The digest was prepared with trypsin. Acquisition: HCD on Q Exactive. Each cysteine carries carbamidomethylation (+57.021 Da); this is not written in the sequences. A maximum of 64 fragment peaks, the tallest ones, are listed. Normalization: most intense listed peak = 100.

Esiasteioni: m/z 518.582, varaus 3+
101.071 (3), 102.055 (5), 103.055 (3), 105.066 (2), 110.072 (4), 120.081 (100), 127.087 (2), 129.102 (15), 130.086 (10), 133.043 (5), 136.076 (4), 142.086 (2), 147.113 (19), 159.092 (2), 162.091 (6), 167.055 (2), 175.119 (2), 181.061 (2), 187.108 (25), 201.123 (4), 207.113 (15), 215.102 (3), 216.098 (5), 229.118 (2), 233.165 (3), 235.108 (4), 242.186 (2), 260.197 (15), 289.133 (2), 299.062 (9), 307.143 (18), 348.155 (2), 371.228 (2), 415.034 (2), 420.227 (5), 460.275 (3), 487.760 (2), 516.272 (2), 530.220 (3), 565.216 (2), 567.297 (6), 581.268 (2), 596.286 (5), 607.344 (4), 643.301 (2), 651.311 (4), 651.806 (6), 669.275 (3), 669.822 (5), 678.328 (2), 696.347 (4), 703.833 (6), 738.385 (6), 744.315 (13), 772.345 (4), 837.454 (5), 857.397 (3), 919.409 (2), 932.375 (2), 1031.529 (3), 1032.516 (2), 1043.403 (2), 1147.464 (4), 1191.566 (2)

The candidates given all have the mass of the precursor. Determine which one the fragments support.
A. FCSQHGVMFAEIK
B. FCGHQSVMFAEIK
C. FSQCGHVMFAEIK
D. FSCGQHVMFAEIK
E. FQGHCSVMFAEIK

C, i.e. FSQCGHVMFAEIK.

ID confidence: 99%
Fragment assignments:
mz,ion
101.071,immonium Q
102.055,immonium E
110.072,immonium H
120.081,immonium F
129.102,y1-18
130.086,y1-17
133.043,immonium C(cam)
147.113,y1
207.113,a2
216.098,int. SQ
235.108,b2
242.186,y2-18
260.197,y2
348.155,int. FAE
371.228,y3-18
460.275,y4
487.760,y8^2
516.272,y9^2
596.286,y10^2
607.344,y5
651.311,y11-18^2
651.806,y11-17^2
703.833,y12^2
738.385,y6
837.454,y7
1031.529,y9
1191.566,y10